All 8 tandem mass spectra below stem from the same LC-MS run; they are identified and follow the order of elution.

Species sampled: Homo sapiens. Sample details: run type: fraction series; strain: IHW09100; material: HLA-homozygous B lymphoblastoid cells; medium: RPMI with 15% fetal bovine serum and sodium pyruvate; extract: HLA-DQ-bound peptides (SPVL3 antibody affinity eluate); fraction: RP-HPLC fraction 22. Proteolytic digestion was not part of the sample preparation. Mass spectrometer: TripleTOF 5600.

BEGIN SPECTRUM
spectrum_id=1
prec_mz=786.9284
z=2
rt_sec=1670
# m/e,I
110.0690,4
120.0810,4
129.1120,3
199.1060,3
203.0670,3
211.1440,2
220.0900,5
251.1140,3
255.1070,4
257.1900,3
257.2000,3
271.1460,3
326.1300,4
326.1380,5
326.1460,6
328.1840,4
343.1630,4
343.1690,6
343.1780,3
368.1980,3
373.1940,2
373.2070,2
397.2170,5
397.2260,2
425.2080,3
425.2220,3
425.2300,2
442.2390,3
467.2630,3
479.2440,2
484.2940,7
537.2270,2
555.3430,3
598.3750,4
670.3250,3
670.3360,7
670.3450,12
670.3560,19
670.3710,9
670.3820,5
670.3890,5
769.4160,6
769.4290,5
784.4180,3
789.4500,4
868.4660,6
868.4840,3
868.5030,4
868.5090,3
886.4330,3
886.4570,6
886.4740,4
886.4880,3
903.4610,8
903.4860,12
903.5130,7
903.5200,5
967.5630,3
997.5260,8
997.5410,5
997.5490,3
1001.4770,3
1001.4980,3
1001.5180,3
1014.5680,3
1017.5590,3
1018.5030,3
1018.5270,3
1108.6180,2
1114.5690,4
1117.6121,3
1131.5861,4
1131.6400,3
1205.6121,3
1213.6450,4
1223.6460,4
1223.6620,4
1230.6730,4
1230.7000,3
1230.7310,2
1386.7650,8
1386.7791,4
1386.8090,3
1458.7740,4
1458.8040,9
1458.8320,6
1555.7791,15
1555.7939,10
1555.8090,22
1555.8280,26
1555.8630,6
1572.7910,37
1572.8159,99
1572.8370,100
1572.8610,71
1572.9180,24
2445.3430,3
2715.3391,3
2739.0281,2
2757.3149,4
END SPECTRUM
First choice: ADRVLDVVERSLSN
Match confidence: 90%
PTMs: none; Calculated mass: 1571.8267 Da; Precursor mass error: +9.9 ppm; From protein: Ectonucleoside triphosphate diphosphohydrolase 1 (ENTPD1, P49961); Neutral mass: 1571.842 Da; Residues the ladder does not order: A1-D2, R10-L12, S13-N14
Explained peaks:
220.0900	y2
903.4860	y8
1018.5270	y9
1131.5861	y10
1230.6730	y11
1386.7650	y12
343.1690	b3
442.2390	b4
555.3430	b5
670.3560	b6
769.4160	b7
868.4840	b8
997.5260	b9
203.0670	y2-NH3
886.4570	y8-NH3
1001.4980	y9-NH3
1114.5690	y10-NH3
1213.6450	y11-NH3
326.1460	b3-NH3
425.2080	b4-NH3
1223.6460	b11-NH3
1572.8370	parent
129.1120	imm. R

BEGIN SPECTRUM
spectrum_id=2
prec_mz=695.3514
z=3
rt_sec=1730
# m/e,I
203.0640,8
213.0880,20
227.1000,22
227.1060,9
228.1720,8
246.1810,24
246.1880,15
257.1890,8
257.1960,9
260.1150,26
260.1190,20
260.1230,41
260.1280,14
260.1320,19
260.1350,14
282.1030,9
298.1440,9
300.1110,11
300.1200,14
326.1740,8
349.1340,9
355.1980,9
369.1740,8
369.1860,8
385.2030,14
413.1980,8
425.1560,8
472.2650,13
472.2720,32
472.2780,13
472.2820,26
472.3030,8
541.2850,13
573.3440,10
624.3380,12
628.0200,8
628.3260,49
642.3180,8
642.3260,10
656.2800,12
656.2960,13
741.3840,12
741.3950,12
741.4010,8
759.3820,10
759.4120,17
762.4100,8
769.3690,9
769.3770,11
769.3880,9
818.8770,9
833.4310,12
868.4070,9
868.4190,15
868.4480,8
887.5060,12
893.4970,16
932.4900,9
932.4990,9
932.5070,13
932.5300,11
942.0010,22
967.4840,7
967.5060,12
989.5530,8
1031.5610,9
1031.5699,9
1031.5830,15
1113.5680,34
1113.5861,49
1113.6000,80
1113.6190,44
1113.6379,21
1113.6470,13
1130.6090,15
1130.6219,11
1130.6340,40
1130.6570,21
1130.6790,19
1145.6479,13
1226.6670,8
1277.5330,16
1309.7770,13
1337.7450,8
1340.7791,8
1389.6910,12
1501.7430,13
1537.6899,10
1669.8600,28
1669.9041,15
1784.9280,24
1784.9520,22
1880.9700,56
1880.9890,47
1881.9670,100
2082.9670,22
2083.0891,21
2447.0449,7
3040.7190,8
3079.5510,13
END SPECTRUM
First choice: DSPDSLENIPEKWTPEVK
Match confidence: 99%
PTMs: none; Calculated mass: 2083.0110 Da; Precursor mass error: +10.3 ppm; Neutral mass: 2083.032 Da; Residues the ladder does not order: D1-S2, S5-N8, P10-E11, P15-E16, V17-K18
Explained peaks:
246.1810	y2
472.2780	y4
573.3440	y5
759.4120	y6
887.5060	y7
1113.6000	y9
1226.6670	y10
1669.8600	y14
1784.9280	y15
1881.9670	y16
203.0640	b2
300.1200	b3
228.1720	y2-H2O
741.3950	y6-H2O
932.4900	y16-H2O++
282.1030	b3-H2O
326.1740	int. PEV
355.1980	int. PEK
413.1980	int. PDSL
541.2850	int. PEKW
642.3260	int. PEKWT
656.2960	int. PDSLEN

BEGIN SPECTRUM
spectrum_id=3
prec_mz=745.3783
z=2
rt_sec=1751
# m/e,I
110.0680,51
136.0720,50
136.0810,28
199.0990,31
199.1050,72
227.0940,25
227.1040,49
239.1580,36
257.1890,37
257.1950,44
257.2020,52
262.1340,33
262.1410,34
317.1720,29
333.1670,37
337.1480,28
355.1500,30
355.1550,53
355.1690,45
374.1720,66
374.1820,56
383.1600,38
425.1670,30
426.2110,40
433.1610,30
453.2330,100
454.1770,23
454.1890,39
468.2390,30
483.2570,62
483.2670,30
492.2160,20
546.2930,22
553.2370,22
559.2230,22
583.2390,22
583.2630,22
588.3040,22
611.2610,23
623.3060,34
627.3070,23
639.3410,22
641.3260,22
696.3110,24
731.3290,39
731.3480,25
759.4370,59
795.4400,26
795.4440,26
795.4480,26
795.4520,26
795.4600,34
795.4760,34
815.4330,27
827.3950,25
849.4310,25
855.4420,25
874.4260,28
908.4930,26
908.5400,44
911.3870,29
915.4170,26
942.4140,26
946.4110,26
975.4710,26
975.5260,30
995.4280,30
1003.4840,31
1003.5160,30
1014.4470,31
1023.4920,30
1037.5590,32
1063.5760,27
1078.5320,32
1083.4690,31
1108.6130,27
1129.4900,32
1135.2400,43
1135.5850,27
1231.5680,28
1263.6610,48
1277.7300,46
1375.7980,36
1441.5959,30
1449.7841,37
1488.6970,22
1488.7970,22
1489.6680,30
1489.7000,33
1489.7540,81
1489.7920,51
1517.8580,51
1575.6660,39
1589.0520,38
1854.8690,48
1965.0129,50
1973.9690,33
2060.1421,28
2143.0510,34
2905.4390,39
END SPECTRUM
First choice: PEFLEDPSVLTKD
Match confidence: 90%
PTMs: none; Calculated mass: 1488.7348 Da; Precursor mass error: +4.9 ppm; From protein: Lamina-associated polypeptide 2, isoform alpha (TMPO, P42166); Neutral mass: 1488.742 Da; Residues the ladder does not order: P1-E2, E5-D6, P7-S8, V9-T11, K12-D13
Explained peaks:
262.1410	y2
759.4370	y7
1003.4840	y9
1263.6610	y11
227.1040	b2
374.1720	b3
731.3290	b6
915.4170	b8
199.1050	a2
1489.7540	parent

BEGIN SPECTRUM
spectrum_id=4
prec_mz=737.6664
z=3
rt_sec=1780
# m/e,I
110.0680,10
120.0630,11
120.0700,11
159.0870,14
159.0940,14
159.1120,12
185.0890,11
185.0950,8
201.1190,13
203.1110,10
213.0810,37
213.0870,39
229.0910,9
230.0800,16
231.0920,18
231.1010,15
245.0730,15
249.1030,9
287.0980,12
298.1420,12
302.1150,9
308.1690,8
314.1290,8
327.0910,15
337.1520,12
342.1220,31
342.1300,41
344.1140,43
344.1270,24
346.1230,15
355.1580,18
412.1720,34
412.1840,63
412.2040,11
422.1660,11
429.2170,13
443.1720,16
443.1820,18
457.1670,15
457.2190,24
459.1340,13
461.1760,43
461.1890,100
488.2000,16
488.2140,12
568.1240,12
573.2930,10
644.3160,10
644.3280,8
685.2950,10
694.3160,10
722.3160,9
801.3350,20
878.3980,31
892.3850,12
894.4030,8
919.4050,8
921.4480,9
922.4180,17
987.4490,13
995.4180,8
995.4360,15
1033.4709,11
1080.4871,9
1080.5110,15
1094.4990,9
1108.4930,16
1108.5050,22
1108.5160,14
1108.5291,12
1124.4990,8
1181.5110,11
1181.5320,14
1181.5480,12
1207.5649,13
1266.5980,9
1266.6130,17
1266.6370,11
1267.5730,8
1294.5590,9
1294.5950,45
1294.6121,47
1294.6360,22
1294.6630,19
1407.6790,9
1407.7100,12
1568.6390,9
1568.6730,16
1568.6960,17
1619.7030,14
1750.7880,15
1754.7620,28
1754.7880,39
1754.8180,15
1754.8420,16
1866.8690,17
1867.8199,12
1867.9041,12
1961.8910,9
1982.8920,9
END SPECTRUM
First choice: GGNDLSVWDYAHQHGIPDET
Match confidence: 99%
PTMs: none; Calculated mass: 2209.9665 Da; Precursor mass error: +4.9 ppm; From protein: Cathepsin Z (CTSZ, Q9UBR2); Neutral mass: 2209.977 Da; Residues the ladder does not order: G1-N3, S6-V7, W8-D9, Y10-A11, H12-Q13, H14-I16, P17-D18
Explained peaks:
120.0630	y1
249.1030	y2
461.1890	y4
1033.4709	y9
1267.5730	y11
1568.6730	y13
1754.7880	y15
1867.8199	y16
1982.8920	y17
229.0910	b3
344.1140	b4
457.2190	b5
722.3160	b13++
1750.7880	b16
231.1010	y2-H2O
346.1230	y3-H2O
443.1820	y4-H2O
878.3980	y8-H2O
327.0910	b4-NH3
1619.7030	b15-H2O
287.0980	int. GND
308.1690	int. HGI
342.1300	int. PDE
488.2140	int. SVWD
159.0940	imm. W

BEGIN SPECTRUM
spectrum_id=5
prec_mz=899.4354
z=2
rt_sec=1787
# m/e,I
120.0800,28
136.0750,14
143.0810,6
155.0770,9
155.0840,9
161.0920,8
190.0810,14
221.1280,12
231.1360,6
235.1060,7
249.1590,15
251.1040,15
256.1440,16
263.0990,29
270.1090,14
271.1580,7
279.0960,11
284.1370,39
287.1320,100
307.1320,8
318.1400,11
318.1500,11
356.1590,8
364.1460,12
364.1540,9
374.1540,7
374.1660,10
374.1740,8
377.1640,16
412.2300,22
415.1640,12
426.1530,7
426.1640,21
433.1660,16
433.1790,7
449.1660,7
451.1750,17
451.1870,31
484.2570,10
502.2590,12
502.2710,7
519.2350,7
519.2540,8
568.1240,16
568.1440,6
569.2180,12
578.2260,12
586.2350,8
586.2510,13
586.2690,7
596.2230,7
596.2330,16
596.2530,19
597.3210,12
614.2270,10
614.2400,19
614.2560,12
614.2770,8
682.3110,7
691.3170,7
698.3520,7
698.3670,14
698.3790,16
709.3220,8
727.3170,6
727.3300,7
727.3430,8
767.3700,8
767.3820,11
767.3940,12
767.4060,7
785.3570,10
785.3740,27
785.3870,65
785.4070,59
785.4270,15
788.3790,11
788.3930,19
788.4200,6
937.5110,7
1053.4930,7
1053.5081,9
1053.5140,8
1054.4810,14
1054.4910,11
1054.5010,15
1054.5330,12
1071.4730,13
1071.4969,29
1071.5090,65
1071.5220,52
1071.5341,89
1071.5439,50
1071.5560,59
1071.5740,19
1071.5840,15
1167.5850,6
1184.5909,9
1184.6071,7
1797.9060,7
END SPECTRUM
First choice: STFDYIPWKGQTSPGN
Match confidence: 90%
PTMs: none; Calculated mass: 1796.8370 Da; Precursor mass error: +10.7 ppm; From protein: Lymphocyte antigen 75 (LY75, O60449); Neutral mass: 1796.856 Da; Residues the ladder does not order: S1-D4, P7-W8, K9-T12, G15-N16
Explained peaks:
190.0810	y2
287.1320	y3
374.1660	y4
788.3930	y8
1071.5220	y10
1184.6071	y11
451.1870	b4
614.2400	b5
727.3300	b6
270.1090	y3-NH3
356.1590	y4-H2O
586.2510	y6-NH3
1053.5140	y10-H2O
1054.4910	y10-NH3
1167.5850	y11-NH3
318.1400	b3-H2O
433.1660	b4-H2O
596.2330	b5-H2O
709.3220	b6-H2O
161.0920	a2
364.1540	int. TFD
412.2300	int. PWK
426.1640	int. FDY
597.3210	int. PWKGQ
698.3670	int. PWKGQT
120.0800	imm. F
136.0750	imm. Y

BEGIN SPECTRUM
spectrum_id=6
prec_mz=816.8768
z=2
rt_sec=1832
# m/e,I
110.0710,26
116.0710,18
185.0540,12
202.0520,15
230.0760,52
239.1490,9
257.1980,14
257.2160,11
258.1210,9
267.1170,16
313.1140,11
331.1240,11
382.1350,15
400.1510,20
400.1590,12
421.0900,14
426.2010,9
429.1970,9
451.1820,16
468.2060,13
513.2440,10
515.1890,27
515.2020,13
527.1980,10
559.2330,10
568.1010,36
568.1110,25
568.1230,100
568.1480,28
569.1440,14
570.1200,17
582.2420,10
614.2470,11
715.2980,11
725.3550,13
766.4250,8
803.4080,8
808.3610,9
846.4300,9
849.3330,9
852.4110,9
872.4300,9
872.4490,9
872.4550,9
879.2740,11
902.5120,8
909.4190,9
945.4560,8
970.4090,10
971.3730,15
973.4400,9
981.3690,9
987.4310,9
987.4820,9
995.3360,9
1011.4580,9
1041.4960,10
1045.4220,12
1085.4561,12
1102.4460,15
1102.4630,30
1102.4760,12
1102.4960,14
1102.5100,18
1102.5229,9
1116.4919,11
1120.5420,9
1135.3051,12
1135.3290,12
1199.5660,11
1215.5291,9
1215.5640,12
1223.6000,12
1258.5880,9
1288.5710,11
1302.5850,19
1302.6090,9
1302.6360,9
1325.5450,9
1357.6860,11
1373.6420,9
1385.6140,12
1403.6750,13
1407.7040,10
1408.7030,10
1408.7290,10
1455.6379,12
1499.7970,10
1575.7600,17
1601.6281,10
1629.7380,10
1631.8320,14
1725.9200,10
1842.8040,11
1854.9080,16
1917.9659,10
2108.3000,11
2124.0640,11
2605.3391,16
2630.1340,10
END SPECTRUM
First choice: DNTSLDDFHVNGGEL
Match confidence: 90%
PTMs: none; Calculated mass: 1631.7063 Da; Precursor mass error: +20.0 ppm; From protein: Tumor necrosis factor ligand superfamily member 4 (TNFSF4, P23510); Neutral mass: 1631.739 Da; Residues the ladder does not order: D1-N2, V10-L15
Explained peaks:
725.3550	y7
872.4300	y8
987.4310	y9
1102.4760	y10
1215.5640	y11
1302.5850	y12
230.0760	b2
331.1240	b3
1045.4220	b9
970.4090	y9-NH3
1085.4561	y10-NH3
1385.6140	y13-H2O
313.1140	b3-H2O
400.1510	b4-H2O
110.0710	imm. H

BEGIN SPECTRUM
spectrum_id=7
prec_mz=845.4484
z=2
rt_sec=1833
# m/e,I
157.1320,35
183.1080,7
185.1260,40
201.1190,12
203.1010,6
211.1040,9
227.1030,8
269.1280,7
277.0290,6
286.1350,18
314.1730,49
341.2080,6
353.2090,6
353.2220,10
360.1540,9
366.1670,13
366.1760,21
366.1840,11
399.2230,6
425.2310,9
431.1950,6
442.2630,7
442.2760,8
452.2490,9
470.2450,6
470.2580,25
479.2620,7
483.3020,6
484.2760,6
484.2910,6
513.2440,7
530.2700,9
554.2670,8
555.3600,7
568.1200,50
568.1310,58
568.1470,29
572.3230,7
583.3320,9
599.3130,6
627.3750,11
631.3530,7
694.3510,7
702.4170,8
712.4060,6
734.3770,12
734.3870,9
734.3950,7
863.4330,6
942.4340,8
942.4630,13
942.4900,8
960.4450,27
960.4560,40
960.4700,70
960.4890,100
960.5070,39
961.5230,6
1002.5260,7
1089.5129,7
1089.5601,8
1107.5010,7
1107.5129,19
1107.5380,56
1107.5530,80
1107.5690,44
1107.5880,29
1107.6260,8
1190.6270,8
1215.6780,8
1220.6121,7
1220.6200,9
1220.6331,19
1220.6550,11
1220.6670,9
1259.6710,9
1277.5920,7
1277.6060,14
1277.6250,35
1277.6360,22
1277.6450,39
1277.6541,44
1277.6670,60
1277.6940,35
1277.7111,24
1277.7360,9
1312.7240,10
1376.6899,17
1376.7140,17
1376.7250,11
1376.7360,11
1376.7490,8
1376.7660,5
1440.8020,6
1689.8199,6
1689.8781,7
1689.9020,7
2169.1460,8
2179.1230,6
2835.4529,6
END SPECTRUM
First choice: AIEVGIFPERISQGSS
Match confidence: 99%
PTMs: none; Calculated mass: 1688.8733 Da; Precursor mass error: +5.3 ppm; From protein: Phosphatidylinositol 4-kinase type 2-beta (PI4K2B, Q8TCG2); Neutral mass: 1688.882 Da; Residues the ladder does not order: A1-I2, R10-S12, G14-S16
Explained peaks:
734.3770	y7
863.4330	y8
960.4700	y9
1107.5380	y10
554.2670	y10++
1220.6331	y11
1277.6450	y12
1376.7140	y13
185.1260	b2
314.1730	b3
470.2580	b5
583.3320	b6
1312.7240	b12
1440.8020	b13
360.1540	y4-H2O
942.4630	y9-H2O
1089.5129	y10-H2O
1259.6710	y12-H2O
452.2490	b5-H2O
712.4060	b7-H2O
157.1320	a2
442.2630	a5
1689.8781	parent
286.1350	int. EVG
399.2230	int. IEVG
530.2700	int. FPER

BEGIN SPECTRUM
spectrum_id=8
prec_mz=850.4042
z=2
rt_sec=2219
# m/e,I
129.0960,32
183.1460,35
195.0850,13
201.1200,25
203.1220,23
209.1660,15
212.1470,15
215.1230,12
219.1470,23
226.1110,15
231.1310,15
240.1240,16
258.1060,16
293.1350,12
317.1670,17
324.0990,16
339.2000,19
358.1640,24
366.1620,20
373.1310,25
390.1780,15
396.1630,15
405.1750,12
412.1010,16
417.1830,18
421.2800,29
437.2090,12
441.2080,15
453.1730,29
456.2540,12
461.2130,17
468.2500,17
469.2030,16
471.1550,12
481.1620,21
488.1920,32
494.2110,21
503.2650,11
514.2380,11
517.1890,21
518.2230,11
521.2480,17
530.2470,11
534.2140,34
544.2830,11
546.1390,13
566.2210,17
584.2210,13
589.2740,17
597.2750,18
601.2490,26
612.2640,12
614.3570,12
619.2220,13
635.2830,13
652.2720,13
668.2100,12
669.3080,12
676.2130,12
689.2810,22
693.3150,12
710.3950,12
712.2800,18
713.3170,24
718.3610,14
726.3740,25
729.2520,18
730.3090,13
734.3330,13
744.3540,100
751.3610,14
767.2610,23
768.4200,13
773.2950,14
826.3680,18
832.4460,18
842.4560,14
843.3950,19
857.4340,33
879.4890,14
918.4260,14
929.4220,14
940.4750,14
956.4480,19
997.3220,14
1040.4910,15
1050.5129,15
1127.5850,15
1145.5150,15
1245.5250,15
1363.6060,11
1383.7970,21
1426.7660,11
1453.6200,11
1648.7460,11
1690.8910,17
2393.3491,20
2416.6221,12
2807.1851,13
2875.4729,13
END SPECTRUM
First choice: NEEDIEIIPIQEEE
Match confidence: 90%
PTMs: none; Calculated mass: 1698.7836 Da; Precursor mass error: +6.0 ppm; From protein: B-lymphocyte antigen CD20 (MS4A1, P11836); Neutral mass: 1698.794 Da; Residues the ladder does not order: N1-E3, D4-I5, P9-I10, Q11-E14
Explained peaks:
534.2140	y4
744.3540	y6
857.4340	y7
373.1310	b3
601.2490	b5
730.3090	b6
843.3950	b7
956.4480	b8
517.1890	y4-NH3
471.1550	b4-NH3
584.2210	b5-NH3
712.2800	b6-H2O
826.3680	b7-NH3